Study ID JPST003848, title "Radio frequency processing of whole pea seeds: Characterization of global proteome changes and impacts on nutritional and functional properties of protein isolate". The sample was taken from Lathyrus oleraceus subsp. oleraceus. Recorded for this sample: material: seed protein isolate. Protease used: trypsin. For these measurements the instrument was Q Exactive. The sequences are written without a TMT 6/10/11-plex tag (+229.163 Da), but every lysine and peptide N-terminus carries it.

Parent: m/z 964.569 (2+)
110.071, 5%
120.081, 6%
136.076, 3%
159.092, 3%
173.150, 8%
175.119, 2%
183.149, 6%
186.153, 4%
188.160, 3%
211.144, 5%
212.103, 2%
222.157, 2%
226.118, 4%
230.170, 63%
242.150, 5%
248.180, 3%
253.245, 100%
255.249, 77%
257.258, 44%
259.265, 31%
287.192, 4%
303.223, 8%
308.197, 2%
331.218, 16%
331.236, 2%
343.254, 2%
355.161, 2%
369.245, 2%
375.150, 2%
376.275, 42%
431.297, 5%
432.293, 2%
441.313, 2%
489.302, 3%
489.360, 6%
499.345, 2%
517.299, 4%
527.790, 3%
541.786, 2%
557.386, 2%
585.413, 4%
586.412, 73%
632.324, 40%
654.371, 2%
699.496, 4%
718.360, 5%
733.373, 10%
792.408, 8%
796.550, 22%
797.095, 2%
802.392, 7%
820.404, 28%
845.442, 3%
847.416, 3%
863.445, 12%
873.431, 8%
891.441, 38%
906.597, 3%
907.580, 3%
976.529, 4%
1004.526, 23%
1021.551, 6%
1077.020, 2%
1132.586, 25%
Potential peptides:
1. TWDTSALQPLPLK (prob. 0.99)
Modified residues: only the fixed ones
Molecular formula: C84[13C]8H148N18[15N]2O24
Monoisotopic mass: 1927.1184 Da
Explained intensity: 57%
Backbone bonds with an ion: 12 of 12
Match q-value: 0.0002
Order not shown by the fragments: none
Fragment ions:
586.412 y3
230.170 cleaved tag
376.275 y1
632.324 b3
891.441 b6
820.404 b5
1132.586 b8
1004.526 b7
796.550 y5
331.218 b1
863.445 a6
733.373 b4
873.431 b6-H2O
792.408 a5
303.223 a1
802.392 b5-H2O
489.360 y2
183.149 internal PL-CO
211.144 internal PL
242.150 internal LQ
226.118 internal QP
699.496 y4
976.529 a7
517.299 b2
489.302 a2
907.580 y6-NH3
159.092 immonium W
375.150 internal DTSA
308.197 internal PLP